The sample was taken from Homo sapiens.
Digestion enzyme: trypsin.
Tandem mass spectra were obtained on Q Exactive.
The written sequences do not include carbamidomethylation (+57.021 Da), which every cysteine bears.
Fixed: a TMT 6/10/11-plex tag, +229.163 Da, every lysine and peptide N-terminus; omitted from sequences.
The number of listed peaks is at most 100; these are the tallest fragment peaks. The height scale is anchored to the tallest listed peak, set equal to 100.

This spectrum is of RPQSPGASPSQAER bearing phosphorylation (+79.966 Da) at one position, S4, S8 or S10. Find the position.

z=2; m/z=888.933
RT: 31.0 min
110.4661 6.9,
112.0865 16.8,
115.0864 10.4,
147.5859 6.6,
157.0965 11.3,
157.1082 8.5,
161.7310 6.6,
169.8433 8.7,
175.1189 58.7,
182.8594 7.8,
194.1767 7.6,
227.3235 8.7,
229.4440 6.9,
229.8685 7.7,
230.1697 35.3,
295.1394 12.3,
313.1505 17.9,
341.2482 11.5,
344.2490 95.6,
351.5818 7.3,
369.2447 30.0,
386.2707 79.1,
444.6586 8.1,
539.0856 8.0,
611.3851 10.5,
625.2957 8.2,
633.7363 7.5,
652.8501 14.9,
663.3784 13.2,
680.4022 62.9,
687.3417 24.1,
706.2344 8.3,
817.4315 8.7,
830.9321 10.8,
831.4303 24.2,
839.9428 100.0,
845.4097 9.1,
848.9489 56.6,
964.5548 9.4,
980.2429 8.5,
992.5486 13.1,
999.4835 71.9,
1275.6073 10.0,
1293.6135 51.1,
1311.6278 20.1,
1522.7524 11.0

The observation of y8 at 845.4097 and y10 at 999.4835 is consistent with S4 and inconsistent with S8. y6 at 687.3417, y8 at 845.4097 and y10 at 999.4835 will fit S4 but will not fit S10. Localized to S4: RPQS[Phospho]PGASPSQAER.

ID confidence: 0.99
Annotated peaks:
112.0865	Imm-R-NH3
157.1082	y1-H2O
175.1189	y1
230.1697	tag ion
295.1394	int. PSQ-H2O
313.1505	int. PSQ
386.2707	b1
611.3851	b3
652.8501	b11-H3PO4²⁺
680.4022	b4-H3PO4
687.3417	y6
839.9428	precursor-H3PO4²⁺
845.4097	y8
992.5486	b8-H3PO4
999.4835	y10
1293.6135	y13-H3PO4